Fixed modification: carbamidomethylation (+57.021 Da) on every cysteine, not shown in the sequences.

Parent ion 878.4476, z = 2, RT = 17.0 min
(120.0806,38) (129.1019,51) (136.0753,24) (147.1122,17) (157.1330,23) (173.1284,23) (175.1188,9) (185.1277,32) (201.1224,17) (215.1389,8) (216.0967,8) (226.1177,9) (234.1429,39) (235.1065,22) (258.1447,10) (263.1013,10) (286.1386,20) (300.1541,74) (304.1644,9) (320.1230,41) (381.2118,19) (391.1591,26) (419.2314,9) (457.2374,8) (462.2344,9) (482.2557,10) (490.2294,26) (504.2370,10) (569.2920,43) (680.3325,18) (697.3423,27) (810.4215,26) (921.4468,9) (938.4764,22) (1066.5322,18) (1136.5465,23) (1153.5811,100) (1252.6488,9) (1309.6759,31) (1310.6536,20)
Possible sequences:
* IADFGVSQQIQSTFSK, probability 0.99
Elemental formula: C78H122N20O26
Mass error: -1.9 ppm
Matched intensity: 80%
Backbone bonds with an ion: 14 of 15
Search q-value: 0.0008
Precursor neutral mass: 1754.881 Da
What each peak is:
120.0806 F immonium
129.1019 y1-H2O+
147.1122 y1+
157.1330 a2+
185.1277 b2+
216.0967 internal SQ
234.1429 y2+
235.1065 internal FS
263.1013 internal DF
300.1541 b3+
304.1644 internal FGV
320.1230 internal DFG
381.2118 y3+
391.1591 internal ADFG
457.2374 internal SQQI
482.2557 y4+
504.2370 b5+
569.2920 y5+
680.3325 y6-NH3+
697.3423 y6+
810.4215 y7+
938.4764 y8+
1066.5322 y9+
1136.5465 y10-NH3+
1153.5811 y10+
1252.6488 y11+
1309.6759 y12+

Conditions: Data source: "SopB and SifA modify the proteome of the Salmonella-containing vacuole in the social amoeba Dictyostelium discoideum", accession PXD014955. The study's record names Dictyostelium discoideum and Salmonella enterica subsp. enterica serovar Typhimurium str. 14028S. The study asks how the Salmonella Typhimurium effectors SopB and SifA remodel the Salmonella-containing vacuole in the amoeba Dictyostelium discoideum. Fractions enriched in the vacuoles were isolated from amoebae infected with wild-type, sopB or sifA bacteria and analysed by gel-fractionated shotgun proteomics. Vacuole-enriched fractions run on NuPAGE 4-12% gel, each lane cut into 10 slices, reduced, alkylated, in-gel trypsin digestion, C18 desalting; nano-LC (EASY-nLC 1000, 15 cm C18, 30 min gradient) on Q Exactive Plus, DDA top-10 HCD. Recorded for this sample: fraction: gel slice 5. The proteins were cleaved with trypsin. The spectra were recorded with HCD fragmentation.